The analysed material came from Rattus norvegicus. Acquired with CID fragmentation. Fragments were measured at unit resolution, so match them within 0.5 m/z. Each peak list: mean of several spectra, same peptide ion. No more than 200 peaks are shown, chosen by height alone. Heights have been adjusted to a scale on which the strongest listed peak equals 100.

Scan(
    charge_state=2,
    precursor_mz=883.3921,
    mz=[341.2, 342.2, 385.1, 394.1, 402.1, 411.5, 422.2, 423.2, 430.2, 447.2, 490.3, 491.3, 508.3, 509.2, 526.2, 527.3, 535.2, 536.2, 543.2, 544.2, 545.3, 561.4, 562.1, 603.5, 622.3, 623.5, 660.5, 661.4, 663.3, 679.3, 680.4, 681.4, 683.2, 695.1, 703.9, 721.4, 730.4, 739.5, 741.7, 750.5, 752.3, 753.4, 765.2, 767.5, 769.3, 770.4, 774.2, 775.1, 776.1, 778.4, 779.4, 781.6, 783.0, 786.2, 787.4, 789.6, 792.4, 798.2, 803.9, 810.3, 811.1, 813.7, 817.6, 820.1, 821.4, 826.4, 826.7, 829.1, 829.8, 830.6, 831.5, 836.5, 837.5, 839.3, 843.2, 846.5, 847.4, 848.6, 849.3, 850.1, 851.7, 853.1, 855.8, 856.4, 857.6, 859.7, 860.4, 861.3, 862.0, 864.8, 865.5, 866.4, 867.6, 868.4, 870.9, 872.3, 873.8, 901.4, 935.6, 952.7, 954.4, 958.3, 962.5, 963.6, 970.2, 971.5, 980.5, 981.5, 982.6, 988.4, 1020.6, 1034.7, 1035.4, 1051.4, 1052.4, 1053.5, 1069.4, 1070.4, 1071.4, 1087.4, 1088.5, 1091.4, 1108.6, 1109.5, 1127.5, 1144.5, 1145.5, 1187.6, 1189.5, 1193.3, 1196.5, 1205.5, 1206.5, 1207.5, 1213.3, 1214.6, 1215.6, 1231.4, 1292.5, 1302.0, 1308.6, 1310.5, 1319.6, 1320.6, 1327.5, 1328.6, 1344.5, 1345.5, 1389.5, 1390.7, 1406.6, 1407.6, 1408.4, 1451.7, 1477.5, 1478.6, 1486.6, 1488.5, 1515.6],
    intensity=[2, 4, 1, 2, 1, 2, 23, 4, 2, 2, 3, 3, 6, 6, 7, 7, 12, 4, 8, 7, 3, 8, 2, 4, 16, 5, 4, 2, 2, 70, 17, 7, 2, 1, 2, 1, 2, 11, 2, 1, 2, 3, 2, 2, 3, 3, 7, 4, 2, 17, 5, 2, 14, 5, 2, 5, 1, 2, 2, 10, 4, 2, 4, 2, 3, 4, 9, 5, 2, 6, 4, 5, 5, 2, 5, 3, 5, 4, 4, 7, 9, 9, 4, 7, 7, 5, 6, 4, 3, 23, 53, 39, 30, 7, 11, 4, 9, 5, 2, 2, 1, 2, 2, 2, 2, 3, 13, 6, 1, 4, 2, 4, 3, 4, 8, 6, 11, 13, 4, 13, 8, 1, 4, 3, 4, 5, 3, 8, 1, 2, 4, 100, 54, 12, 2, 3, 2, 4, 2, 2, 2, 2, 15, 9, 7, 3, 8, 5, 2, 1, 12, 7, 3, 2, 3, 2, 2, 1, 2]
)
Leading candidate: NSSASNPQDSVGSLC(cam)SR
Confidence in the match: 0.99
Runners-up: none in contention
Bond coverage: 14 of 16; Protein match: Paxillin (Pxn, Q66H76); Protein's organism: Rattus norvegicus
Assignments: 422.2: y3, 535.2: y4, 622.3: y5, 679.3: y6, 778.4: y7, 865.5: y8, 980.5: y9, 1108.6: y10, 1205.5: y11, 1319.6: y12, 1406.6: y13, 739.5: y14++, 783.0: y15++, 826.7: y16++, 561.4: b6, 901.4: b9, 988.4: b10, 1087.4: b11, 1144.5: b12, 1344.5: b14, 847.4: y8-H2O, 1187.6: y11-H2O, 342.2: b4-H2O, 543.2: b6-H2O, 769.3: b8-NH3, 1069.4: b11-H2O, 1070.4: b11-NH3, 1127.5: b12-NH3, 1486.6: b15-H2O, 423.2: y3 13C, 536.2: y4 13C, 680.4: y6 13C, 779.4: y7 13C, 981.5: y9 13C, 1071.4: b11-NH3 13C, 1088.5: b11 13C, 1109.5: y10 13C, 1145.5: b12 13C, 1206.5: y11 13C, 1320.6: y12 13C, 1345.5: b14 13C, 1407.6: y13 13C